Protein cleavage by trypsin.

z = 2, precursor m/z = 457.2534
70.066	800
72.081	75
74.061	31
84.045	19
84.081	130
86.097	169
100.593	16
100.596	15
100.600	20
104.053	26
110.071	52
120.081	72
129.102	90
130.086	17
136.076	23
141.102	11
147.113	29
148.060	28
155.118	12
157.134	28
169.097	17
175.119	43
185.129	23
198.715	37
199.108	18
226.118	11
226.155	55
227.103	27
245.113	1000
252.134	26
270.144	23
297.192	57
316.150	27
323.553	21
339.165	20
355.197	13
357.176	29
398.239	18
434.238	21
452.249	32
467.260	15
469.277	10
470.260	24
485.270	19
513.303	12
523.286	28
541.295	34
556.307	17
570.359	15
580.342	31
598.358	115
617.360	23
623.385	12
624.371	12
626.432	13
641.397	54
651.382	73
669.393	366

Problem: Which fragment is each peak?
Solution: 245.113 -> y2, 70.066 -> immonium P, 669.393 -> b7, 86.097 -> immonium L/I, 84.081 -> immonium K-NH3, 598.358 -> b6, 651.382 -> b7-H2O, 226.155 -> b2, 641.397 -> a7, 541.295 -> internal PTASLA, 74.061 -> immonium T, 580.342 -> b6-H2O, 357.176 -> internal PTAS, 148.060 -> y1, 157.134 -> internal LA-CO, 316.150 -> y3, 227.103 -> y2-H2O, 252.134 -> internal PTA-H2O, 470.260 -> internal PTASL, 185.129 -> internal LA, 270.144 -> internal PTA, 485.270 -> b5, 84.045 -> immonium E-H2O, 398.239 -> b4, 199.108 -> internal PT, 169.097 -> internal AP, 570.359 -> a6, 467.260 -> b5-H2O, 141.102 -> internal AP-CO

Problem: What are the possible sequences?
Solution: KPTASLAPE, probability 99%

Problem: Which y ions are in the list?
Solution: y1, y2 and y3.